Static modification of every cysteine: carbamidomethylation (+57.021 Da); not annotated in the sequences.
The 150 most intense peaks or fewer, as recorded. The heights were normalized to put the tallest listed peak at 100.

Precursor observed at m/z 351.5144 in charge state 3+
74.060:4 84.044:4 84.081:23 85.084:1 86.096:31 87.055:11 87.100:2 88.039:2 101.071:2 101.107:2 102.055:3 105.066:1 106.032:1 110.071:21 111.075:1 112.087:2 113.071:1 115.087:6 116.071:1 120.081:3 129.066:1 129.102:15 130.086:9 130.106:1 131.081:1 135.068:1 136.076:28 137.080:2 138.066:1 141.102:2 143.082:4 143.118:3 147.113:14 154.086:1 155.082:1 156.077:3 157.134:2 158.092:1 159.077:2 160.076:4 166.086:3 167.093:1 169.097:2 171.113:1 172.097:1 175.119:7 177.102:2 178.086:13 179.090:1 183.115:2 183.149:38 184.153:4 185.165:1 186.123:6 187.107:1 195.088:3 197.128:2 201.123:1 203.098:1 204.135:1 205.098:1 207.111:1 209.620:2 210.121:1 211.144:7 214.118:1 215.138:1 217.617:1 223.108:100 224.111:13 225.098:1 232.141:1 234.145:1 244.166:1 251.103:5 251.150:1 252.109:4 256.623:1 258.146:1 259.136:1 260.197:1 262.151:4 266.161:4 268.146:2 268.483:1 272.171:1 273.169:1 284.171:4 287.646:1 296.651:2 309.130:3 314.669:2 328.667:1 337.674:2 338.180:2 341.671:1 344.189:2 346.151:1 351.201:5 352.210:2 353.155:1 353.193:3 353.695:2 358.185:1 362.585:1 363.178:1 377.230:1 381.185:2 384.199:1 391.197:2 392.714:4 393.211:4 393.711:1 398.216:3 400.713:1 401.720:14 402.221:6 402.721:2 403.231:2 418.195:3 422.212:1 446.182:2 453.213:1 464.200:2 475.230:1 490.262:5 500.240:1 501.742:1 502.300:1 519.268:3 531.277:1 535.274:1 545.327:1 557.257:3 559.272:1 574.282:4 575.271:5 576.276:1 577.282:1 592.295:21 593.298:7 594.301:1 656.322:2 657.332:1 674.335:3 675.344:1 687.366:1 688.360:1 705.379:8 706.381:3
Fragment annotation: 74.060 (y1^2+), 84.081 (imm(K-NH3)), 85.084 (imm(K-NH3) M+1), 86.096 (imm(L/I)), 87.055 (imm(N)), 87.100 (imm(L/I) M+1), 101.107 (imm(K)), 110.071 (imm(H)), 111.075 (imm(H) M+1), 129.102 (y1-H2O), 130.086 (y1-NH3), 130.106 (y1-H2O M+1), 136.076 (imm(Y)), 137.080 (imm(Y) M+1), 143.118 (internal IG-CO), 147.113 (y1), 167.093 (internal GH-CO), 171.113 (internal IG), 183.149 (internal PI-CO), 184.153 (internal PI-CO M+1), 195.088 (internal GH), 211.144 (internal PI), 223.108 (a2), 224.111 (a2 M+1), 251.103 (b2), 252.109 (internal HN), 266.161 (y2-H2O), 284.171 (y2), 296.651 (y5^2+), 309.130 (internal GHN), 353.193 (y6^2+), 353.695 (y6^2+ M+1), 381.185 (y3-NH3), 398.216 (y3), 401.720 (y7^2+), 402.221 (y7^2+ M+1), 402.721 (y7^2+ M+2), 422.212 (internal IGHN), 519.268 (internal PIGHN), 535.274 (y4), 575.271 (y5-NH3), 576.276 (y5-NH3 M+1), 592.295 (y5), 593.298 (y5 M+1), 594.301 (y5 M+2), 656.322 (internal PIGHNH), 657.332 (internal PIGHNH M+1), 705.379 (y6), 706.381 (y6 M+1)
Likeliest peptide: SYPIGHNHK
Assignment confidence: 99%
Chemical formula: C47H69N15O13; Mass error: +1.4 ppm; Intensity explained: 69%

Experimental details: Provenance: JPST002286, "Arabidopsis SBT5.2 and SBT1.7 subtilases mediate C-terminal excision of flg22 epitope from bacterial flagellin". The sample: organism: Arabidopsis thaliana; strain: Columbia; material: leaf apoplastic fluid; genotype: wild type; extract: Lys-C/trypsin digest. Protease used: trypsin. Setup: Q Exactive, HCD.